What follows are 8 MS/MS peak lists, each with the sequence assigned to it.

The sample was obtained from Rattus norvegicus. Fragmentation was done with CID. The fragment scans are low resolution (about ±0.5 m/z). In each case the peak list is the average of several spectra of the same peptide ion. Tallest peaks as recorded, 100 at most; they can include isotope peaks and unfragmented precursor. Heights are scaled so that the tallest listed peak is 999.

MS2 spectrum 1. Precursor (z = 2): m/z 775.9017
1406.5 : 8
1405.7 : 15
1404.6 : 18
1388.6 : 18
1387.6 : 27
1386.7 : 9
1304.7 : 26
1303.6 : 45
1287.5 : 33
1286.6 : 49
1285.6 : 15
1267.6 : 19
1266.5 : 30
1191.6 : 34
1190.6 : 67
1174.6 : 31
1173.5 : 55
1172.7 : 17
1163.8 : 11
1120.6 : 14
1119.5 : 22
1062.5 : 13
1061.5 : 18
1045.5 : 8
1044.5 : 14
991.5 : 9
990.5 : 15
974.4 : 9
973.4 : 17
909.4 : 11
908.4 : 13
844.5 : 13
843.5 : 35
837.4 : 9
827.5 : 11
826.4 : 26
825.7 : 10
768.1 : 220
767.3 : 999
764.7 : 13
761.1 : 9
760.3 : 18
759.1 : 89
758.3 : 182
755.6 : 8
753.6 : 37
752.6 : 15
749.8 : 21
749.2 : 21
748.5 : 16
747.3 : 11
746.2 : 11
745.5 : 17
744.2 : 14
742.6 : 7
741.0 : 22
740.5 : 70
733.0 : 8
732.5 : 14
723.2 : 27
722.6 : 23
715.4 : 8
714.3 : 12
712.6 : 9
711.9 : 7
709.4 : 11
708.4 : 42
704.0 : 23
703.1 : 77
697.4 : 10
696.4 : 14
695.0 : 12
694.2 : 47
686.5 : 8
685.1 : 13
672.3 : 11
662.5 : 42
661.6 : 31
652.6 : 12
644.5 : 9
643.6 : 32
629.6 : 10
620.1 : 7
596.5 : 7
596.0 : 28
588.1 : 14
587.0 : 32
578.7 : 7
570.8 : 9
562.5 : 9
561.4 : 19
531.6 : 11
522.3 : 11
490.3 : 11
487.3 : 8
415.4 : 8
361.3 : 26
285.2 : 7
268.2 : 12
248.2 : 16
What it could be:
1. QRFPNAEFAEITK, probability 99%
Chemical formula: C70H107N19O21
Calculated monoisotopic mass: 1549.7889 Da
Explained intensity: 49%
Bond coverage: 5 of 12
Order not shown by the fragments: Q1-R2, P4-E7, F8-E10, T12-K13
Marked peaks:
| m/z | ion |
|---|---|
| 361.3 | y3 |
| 708.4 | y6 |
| 709.4 | y6 M+1 |
| 767.3 | precursor-H2O^2 |
| 826.4 | b7-NH3 |
| 827.5 | b7-NH3 M+1 |
| 843.5 | b7 |
| 844.5 | b7 M+1 |
| 1119.5 | y10 |
| 1120.6 | y10 M+1 |
| 1173.5 | b10-NH3 |
| 1174.6 | b10-NH3 M+1 |
| 1190.6 | b10 |
| 1191.6 | b10 M+1 |
| 1266.5 | y11 |
| 1267.6 | y11 M+1 |
| 1286.6 | b11-NH3 |
| 1287.5 | b11-NH3 M+1 |
| 1303.6 | b11 |
| 1304.7 | b11 M+1 |
| 1387.6 | b12-NH3 |
| 1388.6 | b12-NH3 M+1 |

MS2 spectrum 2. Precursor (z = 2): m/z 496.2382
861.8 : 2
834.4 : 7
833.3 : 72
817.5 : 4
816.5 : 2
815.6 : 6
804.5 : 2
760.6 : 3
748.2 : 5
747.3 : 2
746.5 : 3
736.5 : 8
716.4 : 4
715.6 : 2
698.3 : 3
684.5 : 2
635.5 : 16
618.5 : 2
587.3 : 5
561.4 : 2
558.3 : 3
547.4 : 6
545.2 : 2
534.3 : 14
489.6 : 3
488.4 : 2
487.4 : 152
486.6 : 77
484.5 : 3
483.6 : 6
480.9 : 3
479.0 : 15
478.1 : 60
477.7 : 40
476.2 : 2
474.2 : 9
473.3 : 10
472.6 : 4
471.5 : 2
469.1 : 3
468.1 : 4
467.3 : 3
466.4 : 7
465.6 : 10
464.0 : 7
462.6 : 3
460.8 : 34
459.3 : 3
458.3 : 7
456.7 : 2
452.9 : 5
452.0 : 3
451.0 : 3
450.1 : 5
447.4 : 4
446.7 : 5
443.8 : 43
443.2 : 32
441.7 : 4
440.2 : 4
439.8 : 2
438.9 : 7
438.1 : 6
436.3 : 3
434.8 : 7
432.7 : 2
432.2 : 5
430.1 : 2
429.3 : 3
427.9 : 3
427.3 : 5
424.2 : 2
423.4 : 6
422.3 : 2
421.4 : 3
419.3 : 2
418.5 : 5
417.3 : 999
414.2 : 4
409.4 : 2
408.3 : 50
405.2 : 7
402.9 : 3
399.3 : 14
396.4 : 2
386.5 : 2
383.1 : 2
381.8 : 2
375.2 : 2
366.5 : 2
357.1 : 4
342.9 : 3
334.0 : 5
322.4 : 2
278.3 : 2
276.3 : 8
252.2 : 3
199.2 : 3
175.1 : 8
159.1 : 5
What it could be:
1. SAPTTEETR, probability 90%
Chemical formula: C39H66N12O18
Calculated monoisotopic mass: 990.4618 Da
Explained intensity: 67%
Bond coverage: 1 of 8
Order not shown by the fragments: S1-A2, P3-R9
Marked peaks:
| m/z | ion |
|---|---|
| 408.3 | y7-H2O^2 |
| 417.3 | y7^2 |
| 443.8 | y8-H2O^2 |
| 487.4 | precursor-H2O^2 |
| 833.3 | y7 |
| 834.4 | y7 M+1 |

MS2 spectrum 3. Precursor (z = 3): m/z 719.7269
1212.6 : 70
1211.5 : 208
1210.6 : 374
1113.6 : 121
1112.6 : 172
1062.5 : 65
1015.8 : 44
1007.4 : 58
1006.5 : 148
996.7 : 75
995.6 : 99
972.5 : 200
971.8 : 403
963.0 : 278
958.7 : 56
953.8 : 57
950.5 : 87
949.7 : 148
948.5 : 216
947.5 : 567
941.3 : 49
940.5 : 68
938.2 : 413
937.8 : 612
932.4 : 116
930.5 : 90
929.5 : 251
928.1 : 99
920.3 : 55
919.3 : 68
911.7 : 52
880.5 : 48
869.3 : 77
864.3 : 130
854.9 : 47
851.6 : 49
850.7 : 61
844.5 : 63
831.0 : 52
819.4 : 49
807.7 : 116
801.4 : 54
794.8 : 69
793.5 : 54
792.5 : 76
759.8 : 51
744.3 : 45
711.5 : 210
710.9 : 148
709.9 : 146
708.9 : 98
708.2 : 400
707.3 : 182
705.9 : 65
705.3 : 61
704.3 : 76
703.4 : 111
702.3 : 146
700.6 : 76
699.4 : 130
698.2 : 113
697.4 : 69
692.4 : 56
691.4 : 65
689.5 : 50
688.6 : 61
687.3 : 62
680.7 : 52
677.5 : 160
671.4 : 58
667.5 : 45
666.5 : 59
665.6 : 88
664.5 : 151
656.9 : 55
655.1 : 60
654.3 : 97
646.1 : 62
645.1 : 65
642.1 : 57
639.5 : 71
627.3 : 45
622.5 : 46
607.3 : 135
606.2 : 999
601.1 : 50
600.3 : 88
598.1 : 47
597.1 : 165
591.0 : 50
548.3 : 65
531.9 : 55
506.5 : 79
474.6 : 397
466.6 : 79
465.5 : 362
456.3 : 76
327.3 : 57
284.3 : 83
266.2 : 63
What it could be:
1. SKSQLSLLTHDPPLAVADHK, probability 99%
Chemical formula: C95H157N27O30
Calculated monoisotopic mass: 2156.1590 Da
Explained intensity: 45%
Bond coverage: 12 of 19
Order not shown by the fragments: S1-K2, S6-L7, L8-T9, P13-V16, A17-D18
Marked peaks:
| m/z | ion |
|---|---|
| 266.2 | y2-H2O |
| 284.3 | y2 |
| 474.6 | y9^2 |
| 531.9 | y10^2 |
| 548.3 | b10^2 |
| 597.1 | b11-H2O^2 |
| 600.3 | y11^2 |
| 606.2 | b11^2 |
| 654.3 | b12^2 |
| 707.3 | y13^2 |
| 744.3 | b7 |
| 807.7 | y15^2 |
| 844.5 | b16^2 |
| 864.3 | y16^2 |
| 928.1 | y17^2 |
| 929.5 | y9-H2O |
| 930.5 | y9-H2O M+1 |
| 937.8 | b18^2 |
| 940.5 | b9-H2O |
| 947.5 | y9 |
| 948.5 | y9 M+1 |
| 958.7 | b9 |
| 971.8 | y18^2 |
| 1006.5 | b19^2 |
| 1062.5 | y10 |
| 1210.6 | b11 |
| 1211.5 | b11 M+1 |

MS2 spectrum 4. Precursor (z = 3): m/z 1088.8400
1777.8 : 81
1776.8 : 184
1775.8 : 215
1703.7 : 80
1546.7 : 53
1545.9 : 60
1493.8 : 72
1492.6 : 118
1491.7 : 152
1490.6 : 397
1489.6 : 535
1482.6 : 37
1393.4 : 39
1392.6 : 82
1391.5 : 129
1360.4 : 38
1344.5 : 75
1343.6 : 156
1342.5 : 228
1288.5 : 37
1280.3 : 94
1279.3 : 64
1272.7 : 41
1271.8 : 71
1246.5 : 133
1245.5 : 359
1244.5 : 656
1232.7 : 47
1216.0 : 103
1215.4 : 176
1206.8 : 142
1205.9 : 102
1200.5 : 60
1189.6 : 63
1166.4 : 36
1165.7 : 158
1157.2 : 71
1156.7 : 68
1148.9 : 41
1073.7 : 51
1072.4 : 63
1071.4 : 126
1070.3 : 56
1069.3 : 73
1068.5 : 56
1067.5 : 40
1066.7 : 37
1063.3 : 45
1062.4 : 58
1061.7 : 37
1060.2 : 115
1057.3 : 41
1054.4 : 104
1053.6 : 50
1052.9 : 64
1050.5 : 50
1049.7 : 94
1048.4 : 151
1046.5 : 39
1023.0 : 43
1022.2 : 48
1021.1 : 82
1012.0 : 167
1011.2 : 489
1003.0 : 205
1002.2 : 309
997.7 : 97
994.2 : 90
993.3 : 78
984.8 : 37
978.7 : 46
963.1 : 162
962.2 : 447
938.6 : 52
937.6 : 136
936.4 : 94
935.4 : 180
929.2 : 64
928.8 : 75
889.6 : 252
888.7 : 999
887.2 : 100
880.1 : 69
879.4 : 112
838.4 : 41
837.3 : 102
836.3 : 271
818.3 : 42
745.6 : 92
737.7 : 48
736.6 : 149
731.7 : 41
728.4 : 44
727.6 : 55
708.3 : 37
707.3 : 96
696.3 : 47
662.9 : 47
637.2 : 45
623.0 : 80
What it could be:
1. TIHWNGSFQEAAFPGETFPVLVEC(cam)EDGAR, probability 90%
Chemical formula: C146H210N38O46S
Calculated monoisotopic mass: 3263.4982 Da
Explained intensity: 60%
Bond coverage: 12 of 28
Order not shown by the fragments: T1-Q9, P14-E16, P19-V20, C24-R29
Marked peaks:
| m/z | ion |
|---|---|
| 623.0 | y11^2 |
| 696.3 | y12^2 |
| 707.3 | y6 |
| 708.3 | y6 M+1 |
| 745.6 | b13^2 |
| 818.3 | y7-H2O |
| 836.3 | y7 |
| 837.3 | y7 M+1 |
| 879.4 | y16-H2O^2 |
| 887.2 | b16^2 |
| 888.7 | y16^2 |
| 935.4 | y8 |
| 936.4 | y8 M+1 |
| 937.6 | b17^2 |
| 962.2 | y17^2 |
| 997.7 | y18^2 |
| 1011.2 | b18^2 |
| 1048.4 | y9 |
| 1054.4 | b9-NH3 |
| 1071.4 | b9 |
| 1072.4 | b9 M+1 |
| 1165.7 | b21^2 |
| 1200.5 | b10 |
| 1215.4 | b22^2 |
| 1244.5 | y11 |
| 1245.5 | y11 M+1 |
| 1342.5 | b12 |
| 1343.6 | b12 M+1 |
| 1391.5 | y12 |
| 1392.6 | y12 M+1 |
| 1489.6 | b13 |
| 1490.6 | b13 M+1 |
| 1492.6 | y13 |
| 1775.8 | y16 |
| 1776.8 | y16 M+1 |

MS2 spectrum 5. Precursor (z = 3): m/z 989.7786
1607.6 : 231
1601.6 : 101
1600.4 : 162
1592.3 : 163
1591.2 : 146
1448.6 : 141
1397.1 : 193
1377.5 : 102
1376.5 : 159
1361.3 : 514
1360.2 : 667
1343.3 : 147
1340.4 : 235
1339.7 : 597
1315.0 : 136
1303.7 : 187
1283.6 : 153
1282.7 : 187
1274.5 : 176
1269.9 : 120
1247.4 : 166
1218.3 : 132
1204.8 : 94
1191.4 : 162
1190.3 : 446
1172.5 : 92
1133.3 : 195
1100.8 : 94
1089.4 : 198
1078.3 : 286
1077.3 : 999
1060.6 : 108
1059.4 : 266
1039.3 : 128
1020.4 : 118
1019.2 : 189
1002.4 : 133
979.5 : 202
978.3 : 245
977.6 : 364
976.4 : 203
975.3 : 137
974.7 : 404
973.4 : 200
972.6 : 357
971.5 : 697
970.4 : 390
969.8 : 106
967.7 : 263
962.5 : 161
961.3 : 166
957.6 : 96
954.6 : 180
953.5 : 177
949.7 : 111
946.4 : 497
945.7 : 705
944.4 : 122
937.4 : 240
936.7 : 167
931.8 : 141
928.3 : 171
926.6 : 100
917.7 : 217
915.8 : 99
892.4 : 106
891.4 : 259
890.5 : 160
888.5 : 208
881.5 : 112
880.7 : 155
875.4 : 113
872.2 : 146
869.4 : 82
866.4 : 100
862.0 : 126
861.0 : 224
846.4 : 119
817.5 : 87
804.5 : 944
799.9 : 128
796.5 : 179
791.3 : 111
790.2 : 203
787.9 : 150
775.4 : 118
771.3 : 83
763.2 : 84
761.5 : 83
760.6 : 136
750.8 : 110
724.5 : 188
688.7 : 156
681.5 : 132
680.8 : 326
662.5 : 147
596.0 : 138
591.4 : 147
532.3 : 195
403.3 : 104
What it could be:
1. WQQFNSDLNNIC(cam)AWLGETEEELDR, probability 99%
Chemical formula: C128H187N35O45S
Calculated monoisotopic mass: 2966.3141 Da
Explained intensity: 39%
Bond coverage: 13 of 23
Order not shown by the fragments: W1-L8, G16-E17, E21-L22
Marked peaks:
| m/z | ion |
|---|---|
| 532.3 | y4 |
| 680.8 | b11^2 |
| 724.5 | y12^2 |
| 760.6 | b12^2 |
| 790.2 | y6 |
| 796.5 | b13^2 |
| 804.5 | y13^2 |
| 861.0 | y14^2 |
| 891.4 | y7 |
| 892.4 | y7 M+1 |
| 917.7 | y15^2 |
| 945.7 | b15^2 |
| 974.7 | y16^2 or b16^2 |
| 1019.2 | b8 |
| 1077.3 | y9 |
| 1078.3 | y9 M+1 |
| 1089.4 | b18^2 or y18^2 |
| 1133.3 | b9 |
| 1190.3 | y10 |
| 1191.4 | y10 M+1 |
| 1218.3 | b20^2 |
| 1247.4 | b10 |
| 1339.7 | b22^2 |
| 1376.5 | y11 |
| 1377.5 | y11 M+1 |
| 1397.1 | b23^2 |
| 1607.6 | y13 |

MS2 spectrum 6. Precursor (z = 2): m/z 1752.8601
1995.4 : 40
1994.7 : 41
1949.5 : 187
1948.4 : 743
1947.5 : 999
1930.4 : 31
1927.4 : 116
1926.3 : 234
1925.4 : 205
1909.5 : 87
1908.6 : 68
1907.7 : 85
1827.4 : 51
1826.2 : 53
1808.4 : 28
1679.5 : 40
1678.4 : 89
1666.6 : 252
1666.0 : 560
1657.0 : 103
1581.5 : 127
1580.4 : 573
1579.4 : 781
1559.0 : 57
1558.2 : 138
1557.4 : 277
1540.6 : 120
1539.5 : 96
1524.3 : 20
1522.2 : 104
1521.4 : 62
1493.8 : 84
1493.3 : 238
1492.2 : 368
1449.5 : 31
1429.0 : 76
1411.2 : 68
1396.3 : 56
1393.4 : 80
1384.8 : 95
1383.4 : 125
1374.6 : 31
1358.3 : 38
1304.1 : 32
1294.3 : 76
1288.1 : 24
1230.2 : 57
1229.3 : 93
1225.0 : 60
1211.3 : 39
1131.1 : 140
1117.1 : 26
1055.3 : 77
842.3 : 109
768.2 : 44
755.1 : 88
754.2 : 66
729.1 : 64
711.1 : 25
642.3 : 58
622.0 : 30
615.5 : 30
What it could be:
1. SSPGLYNAPVQDSLQPTAVSPTYSSDISPVSPSR, probability 90%
Chemical formula: C152H238N40O55
Calculated monoisotopic mass: 3503.7056 Da
Explained intensity: 60%
Bond coverage: 11 of 33
Order not shown by the fragments: P3-N7, A8-D12, S13-Q15, P16-A18, S20-T22, S24-D26, P29-R34
Marked peaks:
| m/z | ion |
|---|---|
| 642.3 | y6 |
| 711.1 | y7-H2O |
| 729.1 | y7 |
| 842.3 | y8 |
| 1131.1 | y11 |
| 1211.3 | b12-H2O |
| 1229.3 | b12 |
| 1230.2 | b12 M+1 |
| 1294.3 | y12 |
| 1393.4 | y27^2 |
| 1411.2 | b14-H2O |
| 1539.5 | b15-H2O |
| 1540.6 | b15-NH3 |
| 1557.4 | b15 |
| 1579.4 | y15 |
| 1580.4 | y15 M+1 |
| 1666.0 | y32^2 |
| 1678.4 | y16 |
| 1679.5 | y16 M+1 |
| 1808.4 | b18-H2O |
| 1907.7 | b19-H2O |
| 1947.5 | y19 |
| 1948.4 | y19 M+1 |
| 1994.7 | b20-H2O |

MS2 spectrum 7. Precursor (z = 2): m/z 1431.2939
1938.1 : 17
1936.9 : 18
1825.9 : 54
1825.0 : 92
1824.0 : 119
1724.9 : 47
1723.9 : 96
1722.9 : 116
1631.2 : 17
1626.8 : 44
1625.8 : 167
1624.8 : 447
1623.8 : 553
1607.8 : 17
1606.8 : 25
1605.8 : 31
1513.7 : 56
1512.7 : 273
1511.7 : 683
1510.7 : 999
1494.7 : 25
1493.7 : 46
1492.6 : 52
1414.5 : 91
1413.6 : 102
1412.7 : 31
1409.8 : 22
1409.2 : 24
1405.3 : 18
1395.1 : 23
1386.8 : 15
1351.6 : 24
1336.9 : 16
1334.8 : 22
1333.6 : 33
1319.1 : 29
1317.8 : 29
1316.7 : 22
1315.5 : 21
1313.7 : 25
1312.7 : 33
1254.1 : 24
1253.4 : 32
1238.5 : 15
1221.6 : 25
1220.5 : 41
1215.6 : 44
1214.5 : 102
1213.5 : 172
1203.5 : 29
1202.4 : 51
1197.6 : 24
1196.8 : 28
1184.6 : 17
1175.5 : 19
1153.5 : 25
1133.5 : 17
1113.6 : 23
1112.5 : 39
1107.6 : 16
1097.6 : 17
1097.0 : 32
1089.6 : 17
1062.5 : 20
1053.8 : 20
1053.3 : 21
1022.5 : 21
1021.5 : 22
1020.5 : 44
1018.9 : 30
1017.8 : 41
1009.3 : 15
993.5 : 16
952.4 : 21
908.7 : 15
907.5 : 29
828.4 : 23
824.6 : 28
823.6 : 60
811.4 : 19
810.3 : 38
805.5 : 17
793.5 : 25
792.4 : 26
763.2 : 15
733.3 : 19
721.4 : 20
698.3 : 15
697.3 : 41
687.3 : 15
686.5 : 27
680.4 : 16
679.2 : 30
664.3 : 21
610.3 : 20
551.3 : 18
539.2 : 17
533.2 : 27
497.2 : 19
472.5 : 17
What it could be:
1. VQELSLSAPLTVLPTVTC(cam)EHTIAILR, probability 99%
Chemical formula: C127H217N33O39S
Calculated monoisotopic mass: 2860.5732 Da
Explained intensity: 66%
Bond coverage: 13 of 25
Order not shown by the fragments: V1-Q2, E3-A8, P9-L10, T21-R26
Marked peaks:
| m/z | ion |
|---|---|
| 686.5 | y6 |
| 810.3 | b8-H2O |
| 823.6 | y7 |
| 824.6 | y7 M+1 |
| 828.4 | b8 |
| 907.5 | b9-H2O |
| 952.4 | y8 |
| 1020.5 | b10-H2O |
| 1112.5 | y9 |
| 1113.6 | y9 M+1 |
| 1213.5 | y10 |
| 1214.5 | y10 M+1 |
| 1220.5 | b12-H2O |
| 1312.7 | y11 |
| 1313.7 | y11 M+1 |
| 1317.8 | y24^2 |
| 1333.6 | b13-H2O |
| 1351.6 | b13 |
| 1413.6 | y12 |
| 1414.5 | y12 M+1 |
| 1492.6 | y13-H2O |
| 1510.7 | y13 |
| 1511.7 | y13 M+1 |
| 1605.8 | y14-H2O |
| 1623.8 | y14 |
| 1624.8 | y14 M+1 |
| 1722.9 | y15 |
| 1723.9 | y15 M+1 |
| 1824.0 | y16 |
| 1825.0 | y16 M+1 |

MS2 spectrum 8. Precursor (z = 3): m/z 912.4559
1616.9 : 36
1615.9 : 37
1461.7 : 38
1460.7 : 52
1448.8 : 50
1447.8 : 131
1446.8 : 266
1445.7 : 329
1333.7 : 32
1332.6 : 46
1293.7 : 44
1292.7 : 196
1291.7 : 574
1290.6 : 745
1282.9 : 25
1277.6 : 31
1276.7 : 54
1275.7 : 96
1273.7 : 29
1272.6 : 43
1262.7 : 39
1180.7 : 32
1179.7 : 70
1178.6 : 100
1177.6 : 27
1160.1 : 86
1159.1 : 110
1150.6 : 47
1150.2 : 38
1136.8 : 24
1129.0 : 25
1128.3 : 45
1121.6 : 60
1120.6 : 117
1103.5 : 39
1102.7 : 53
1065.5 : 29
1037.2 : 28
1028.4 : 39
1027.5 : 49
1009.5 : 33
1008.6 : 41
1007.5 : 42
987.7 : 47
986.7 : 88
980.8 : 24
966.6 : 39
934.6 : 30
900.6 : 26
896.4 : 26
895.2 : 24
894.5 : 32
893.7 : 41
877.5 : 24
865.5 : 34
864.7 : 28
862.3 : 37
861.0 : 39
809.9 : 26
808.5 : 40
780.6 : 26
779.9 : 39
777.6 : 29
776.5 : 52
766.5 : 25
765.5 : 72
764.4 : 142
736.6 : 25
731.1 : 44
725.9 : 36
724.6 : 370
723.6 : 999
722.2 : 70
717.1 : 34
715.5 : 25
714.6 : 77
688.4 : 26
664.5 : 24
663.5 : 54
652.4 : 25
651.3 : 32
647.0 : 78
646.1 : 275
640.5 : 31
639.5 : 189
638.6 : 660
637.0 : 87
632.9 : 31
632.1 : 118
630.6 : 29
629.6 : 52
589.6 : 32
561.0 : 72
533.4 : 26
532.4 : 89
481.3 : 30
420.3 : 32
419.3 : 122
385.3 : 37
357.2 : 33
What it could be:
1. Q(pyro)GHIVVVSSVMGLQGVM(ox)FNDVYAASK, probability 90%
Chemical formula: C121H191N31O37S2
Calculated monoisotopic mass: 2734.3459 Da
Explained intensity: 53%
Bond coverage: 5 of 25
Order not shown by the fragments: Q1-I4, V5-M11, Q14-D20, V21-K26
Marked peaks:
| m/z | ion |
|---|---|
| 419.3 | b4 |
| 420.3 | b4 M+1 |
| 637.0 | b13-H2O^2 |
| 638.6 | y6 |
| 639.5 | y6 M+1 |
| 646.1 | b13^2 |
| 723.6 | y13^2 |
| 808.5 | y15^2 |
| 1120.6 | b11 |
| 1121.6 | b11 M+1 |
| 1159.1 | y22^2 |
| 1177.6 | b12 |
| 1290.6 | b13 |
| 1291.7 | b13 M+1 |
| 1445.7 | y13 |
| 1446.8 | y13 M+1 |
| 1615.9 | y15 |
| 1616.9 | y15 M+1 |